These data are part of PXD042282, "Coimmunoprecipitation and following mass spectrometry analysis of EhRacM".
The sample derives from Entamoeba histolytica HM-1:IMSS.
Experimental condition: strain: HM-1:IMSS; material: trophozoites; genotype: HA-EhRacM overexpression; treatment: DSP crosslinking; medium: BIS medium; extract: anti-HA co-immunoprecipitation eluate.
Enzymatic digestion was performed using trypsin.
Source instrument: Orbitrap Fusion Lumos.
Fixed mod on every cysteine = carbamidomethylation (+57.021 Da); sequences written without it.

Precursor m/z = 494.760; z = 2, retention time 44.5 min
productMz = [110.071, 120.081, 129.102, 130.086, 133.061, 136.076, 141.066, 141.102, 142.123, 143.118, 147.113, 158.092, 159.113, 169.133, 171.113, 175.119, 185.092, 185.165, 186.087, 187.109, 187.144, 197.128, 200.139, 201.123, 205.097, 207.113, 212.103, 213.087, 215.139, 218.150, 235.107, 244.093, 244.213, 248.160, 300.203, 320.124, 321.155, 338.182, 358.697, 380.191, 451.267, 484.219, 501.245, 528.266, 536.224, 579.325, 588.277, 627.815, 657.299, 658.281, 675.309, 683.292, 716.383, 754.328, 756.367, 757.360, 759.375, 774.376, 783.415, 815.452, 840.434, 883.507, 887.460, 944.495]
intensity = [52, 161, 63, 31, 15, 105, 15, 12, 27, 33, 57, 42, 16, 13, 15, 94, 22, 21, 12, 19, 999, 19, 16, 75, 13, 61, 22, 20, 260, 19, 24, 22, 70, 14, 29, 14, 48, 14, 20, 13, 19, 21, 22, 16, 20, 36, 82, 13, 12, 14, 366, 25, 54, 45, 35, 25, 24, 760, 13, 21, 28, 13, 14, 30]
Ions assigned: a(2) (187.144), y(6) (774.376), y(5) (675.309), b(2) (215.139), immonium Y (136.076), y(1) (175.119), y(4) (588.277), y(2)-NH3 (321.155), y(1)-NH3 (158.092), y(6)-H2O (756.367), y(3) (501.245), y(3)-NH3 (484.219), int(VS) (187.109), b(2)-H2O (197.128), int(VS-CO) (159.113), y(7) (887.460), y(2) (338.182), y(5)-NH3 (658.281), y(5)-H2O (657.299)
Leading candidate: TIVSSYYR (0.99)
Chemical formula: C45H69N11O14 | Protein match: Ras-related protein Rab-1 (EHI_199820, A0A8U0WPS5) | Location: 71-78 | Organism: Entamoeba histolytica | Precursor neutral mass: 987.505 Da